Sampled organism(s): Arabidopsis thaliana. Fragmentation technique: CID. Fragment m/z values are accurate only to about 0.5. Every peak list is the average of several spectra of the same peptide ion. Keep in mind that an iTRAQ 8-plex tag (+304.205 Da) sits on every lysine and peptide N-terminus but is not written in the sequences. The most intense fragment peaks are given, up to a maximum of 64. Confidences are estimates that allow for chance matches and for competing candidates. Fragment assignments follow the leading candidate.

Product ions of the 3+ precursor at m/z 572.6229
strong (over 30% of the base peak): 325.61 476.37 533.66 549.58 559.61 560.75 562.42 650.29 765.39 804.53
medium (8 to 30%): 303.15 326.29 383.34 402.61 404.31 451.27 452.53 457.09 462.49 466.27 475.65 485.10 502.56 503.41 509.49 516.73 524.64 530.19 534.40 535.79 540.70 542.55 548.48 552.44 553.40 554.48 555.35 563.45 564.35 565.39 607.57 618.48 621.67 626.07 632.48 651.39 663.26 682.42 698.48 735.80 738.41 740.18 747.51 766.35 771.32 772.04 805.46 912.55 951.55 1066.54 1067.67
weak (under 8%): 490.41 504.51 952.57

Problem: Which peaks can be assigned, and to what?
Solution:
650.29	y6
533.66	b7²⁺
325.61	y6²⁺
765.39	y7
804.53	b5
476.37	b6²⁺
549.58	y10²⁺
1066.54	b7
651.39	y6 isotope
383.34	y7²⁺
747.51	b4
771.32	b12²⁺
698.48	b10-H2O²⁺
404.31	b1
503.41	b2
766.35	y7 isotope
951.55	b6
553.40	y5
303.15	y3
457.09	y8²⁺
1067.67	b7 isotope
466.27	y4
735.80	b11²⁺
912.55	y8
607.57	y11²⁺
805.46	b5 isotope
618.48	b3
626.07	b9²⁺
952.57	b6 isotope
504.51	b2 isotope

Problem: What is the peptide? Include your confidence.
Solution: VVDEGFDPSYGAR, probability 99%

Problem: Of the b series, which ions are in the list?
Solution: b1, b2, b3, b4, b5, b6, b7, b9, b11 and b12.

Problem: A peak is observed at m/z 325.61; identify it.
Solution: The peak at m/z 325.61 comes from y6²⁺, that is, the last 6 residues (PSYGAR), charge 2+.